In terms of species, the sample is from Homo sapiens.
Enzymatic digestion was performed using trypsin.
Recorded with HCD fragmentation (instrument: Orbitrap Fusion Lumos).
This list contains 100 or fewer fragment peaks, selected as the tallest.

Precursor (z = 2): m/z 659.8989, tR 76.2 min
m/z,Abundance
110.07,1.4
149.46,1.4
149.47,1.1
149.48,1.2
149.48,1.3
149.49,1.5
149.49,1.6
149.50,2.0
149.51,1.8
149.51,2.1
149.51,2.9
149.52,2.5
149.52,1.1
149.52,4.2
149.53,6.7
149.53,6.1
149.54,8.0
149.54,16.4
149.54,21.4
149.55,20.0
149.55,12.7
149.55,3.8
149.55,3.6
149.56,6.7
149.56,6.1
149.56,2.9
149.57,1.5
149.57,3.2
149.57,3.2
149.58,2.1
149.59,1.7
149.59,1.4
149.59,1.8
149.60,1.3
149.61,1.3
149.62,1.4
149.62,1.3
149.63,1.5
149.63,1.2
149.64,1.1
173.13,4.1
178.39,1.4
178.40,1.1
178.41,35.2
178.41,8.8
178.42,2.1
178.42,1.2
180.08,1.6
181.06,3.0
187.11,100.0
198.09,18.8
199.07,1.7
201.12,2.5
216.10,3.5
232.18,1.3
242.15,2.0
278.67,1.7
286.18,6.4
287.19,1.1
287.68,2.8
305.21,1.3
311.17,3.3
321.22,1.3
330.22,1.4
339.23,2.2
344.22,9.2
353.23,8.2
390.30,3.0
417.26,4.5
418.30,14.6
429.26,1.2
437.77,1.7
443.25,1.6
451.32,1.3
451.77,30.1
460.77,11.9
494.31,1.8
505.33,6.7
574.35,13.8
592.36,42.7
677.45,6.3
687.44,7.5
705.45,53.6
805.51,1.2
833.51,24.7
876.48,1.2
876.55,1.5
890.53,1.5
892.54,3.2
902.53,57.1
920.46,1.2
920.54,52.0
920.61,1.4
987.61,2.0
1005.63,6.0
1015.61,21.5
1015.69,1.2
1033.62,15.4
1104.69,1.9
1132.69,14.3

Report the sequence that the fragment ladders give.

Precursor record: m/z 659.8989 | charge 2+ | neutral mass 1317.783 Da.

In the b series, reading runs from the N-terminus and begins at a proton (1.007):
b1 418.30: +417.29 = L/I with the terminal +304.21
b2 505.33: +87.03 = S
b3 592.36: +87.03 = S
b4 705.45: +113.09 = L/I
b5 833.51: +128.06 = Q
b6 920.54: +87.03 = S
b7 1033.62: +113.08 = L/I
b8 1132.69: +99.07 = V
Beyond the last b ion, up to the whole peptide (MH+, less water): 168.09 = perhaps A + P (order unknown)

These singly charged ions give only part of the sequence: [TMTpro]-LSSLQSLV[gap 168.09]. Mass does not tell L from I, so L stands for either.

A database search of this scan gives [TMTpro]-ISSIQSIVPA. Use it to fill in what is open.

168.09 Da is PA, whose residues add up to 168.090.
The whole peptide comes to 1317.783 Da, against 1317.783 measured.

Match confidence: 99%
Annotated peaks: {"173.13": "int. SI-CO", "187.11": "y2", "198.09": "int. QS-H2O", "201.12": "int. SI", "216.10": "int. QS", "242.15": "int. IQ", "286.18": "y3", "305.21": "tag ion", "390.30": "a1", "418.30": "b1", "505.33": "b2", "574.35": "b3-H2O", "592.36": "b3", "677.45": "a4", "687.44": "b4-H2O", "705.45": "b4", "805.51": "a5", "833.51": "b5", "892.54": "a6", "902.53": "b6-H2O", "920.54": "b6", "1005.63": "a7", "1015.61": "b7-H2O", "1033.62": "b7", "1104.69": "a8", "1132.69": "b8"}